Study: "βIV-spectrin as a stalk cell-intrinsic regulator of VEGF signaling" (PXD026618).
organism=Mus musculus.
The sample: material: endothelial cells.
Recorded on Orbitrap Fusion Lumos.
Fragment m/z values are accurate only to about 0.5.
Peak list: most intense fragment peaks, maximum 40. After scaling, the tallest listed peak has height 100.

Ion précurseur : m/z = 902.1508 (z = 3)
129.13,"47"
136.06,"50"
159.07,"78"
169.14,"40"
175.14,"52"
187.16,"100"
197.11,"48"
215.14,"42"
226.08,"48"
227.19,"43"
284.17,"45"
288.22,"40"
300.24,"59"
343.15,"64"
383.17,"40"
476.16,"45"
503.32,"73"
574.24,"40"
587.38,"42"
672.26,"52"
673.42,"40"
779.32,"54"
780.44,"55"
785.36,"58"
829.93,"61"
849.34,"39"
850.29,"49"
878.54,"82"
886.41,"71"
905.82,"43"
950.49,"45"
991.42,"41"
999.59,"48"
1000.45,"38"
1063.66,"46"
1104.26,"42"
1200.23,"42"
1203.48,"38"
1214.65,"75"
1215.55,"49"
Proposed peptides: unidentified
Observed mass: 2703.431 Da